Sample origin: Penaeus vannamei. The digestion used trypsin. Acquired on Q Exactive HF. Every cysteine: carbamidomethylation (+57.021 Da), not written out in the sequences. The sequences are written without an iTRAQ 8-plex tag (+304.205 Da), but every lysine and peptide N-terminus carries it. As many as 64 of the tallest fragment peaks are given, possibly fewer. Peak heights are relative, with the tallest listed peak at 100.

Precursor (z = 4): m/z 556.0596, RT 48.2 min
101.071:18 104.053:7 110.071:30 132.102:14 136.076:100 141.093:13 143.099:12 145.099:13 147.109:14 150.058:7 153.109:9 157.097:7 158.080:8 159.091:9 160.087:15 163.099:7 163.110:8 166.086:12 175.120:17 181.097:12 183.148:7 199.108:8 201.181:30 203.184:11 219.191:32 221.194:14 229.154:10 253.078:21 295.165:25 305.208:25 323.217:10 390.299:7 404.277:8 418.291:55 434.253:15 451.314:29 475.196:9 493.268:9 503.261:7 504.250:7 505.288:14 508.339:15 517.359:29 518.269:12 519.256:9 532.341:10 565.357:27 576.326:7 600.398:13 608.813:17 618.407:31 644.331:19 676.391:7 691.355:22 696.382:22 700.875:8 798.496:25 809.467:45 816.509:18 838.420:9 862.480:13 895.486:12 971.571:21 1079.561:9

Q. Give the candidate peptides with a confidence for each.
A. EAADFIQHALQQGGK (99%)

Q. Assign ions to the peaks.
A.
- 451.31: y1
- 508.34: y2
- 565.36: y3
- 434.25: b1
- 505.29: b2
- 576.33: b3
- 691.36: b4
- 838.42: b5
- 1079.56: b7
- 608.81: b8++
- 644.33: b9++
- 700.88: b10++
- 676.39: y4-NH3
- 101.07: immonium Q
- 110.07: immonium H